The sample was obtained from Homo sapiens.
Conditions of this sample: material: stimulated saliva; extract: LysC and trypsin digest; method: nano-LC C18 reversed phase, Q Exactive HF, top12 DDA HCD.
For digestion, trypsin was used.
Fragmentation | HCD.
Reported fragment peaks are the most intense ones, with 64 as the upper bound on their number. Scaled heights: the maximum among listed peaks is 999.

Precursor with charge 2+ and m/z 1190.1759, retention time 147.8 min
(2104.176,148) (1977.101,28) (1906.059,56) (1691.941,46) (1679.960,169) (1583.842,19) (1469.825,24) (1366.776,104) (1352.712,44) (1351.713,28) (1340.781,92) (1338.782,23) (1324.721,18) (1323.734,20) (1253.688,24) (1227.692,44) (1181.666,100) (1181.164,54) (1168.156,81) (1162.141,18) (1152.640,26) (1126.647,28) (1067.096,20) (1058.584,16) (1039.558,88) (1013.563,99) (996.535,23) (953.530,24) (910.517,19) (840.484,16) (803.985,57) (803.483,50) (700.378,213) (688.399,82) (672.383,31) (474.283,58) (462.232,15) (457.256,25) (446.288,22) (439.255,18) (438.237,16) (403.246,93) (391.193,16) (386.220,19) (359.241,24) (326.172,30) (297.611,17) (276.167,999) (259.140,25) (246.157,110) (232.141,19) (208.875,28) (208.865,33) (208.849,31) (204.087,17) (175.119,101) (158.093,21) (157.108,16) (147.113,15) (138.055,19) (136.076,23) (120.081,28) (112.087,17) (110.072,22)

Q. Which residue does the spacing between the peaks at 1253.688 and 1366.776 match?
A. The peaks are 113.088 apart, matching leucine or isoleucine (L/I) with residue mass 113.084.

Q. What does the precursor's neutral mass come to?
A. 2378.337 Da; that is (m/z − 1.00728) times 2.

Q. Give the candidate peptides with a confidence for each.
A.
1) VFRAPEPLELTLPVELLADTR (prob. 99%)

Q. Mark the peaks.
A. y2 at 276.167; b6 at 700.378; y15 at 1679.960; b19 at 2104.176; b12 at 1366.776; y1 at 175.119; parent-NH3(2+) at 1181.666; y9 at 1013.563; b3 at 403.246; y12 at 1340.781; b9 at 1039.558; y6 at 688.399; b4 at 474.283; y17 at 1906.059; parent-H2O(2+) at 1181.164; b15 at 1691.941; y11 at 1227.692; a6 at 672.383; internal PVE at 326.172; immonium F at 120.081; y10 at 1126.647; y18 at 1977.101; b10 at 1152.640; y2-NH3 at 259.140; b4-NH3 at 457.256; b11 at 1253.688; y17(2+) at 953.530; y13 at 1469.825; a12 at 1338.782; y9-NH3 at 996.535; a4 at 446.288; y1-NH3 at 158.093; y19(2+) at 1067.096; b3-NH3 at 386.220; b8 at 910.517; internal LPVE at 439.255; immonium R-NH3 at 112.087; y15(2+) at 840.484; y19-NH3(2+) at 1058.584; y1-H2O at 157.108; y3 at 391.193; y4 at 462.232

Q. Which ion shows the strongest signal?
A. That peak, m/z 276.167, is y2: the last 2 residues (TR), charge 1+.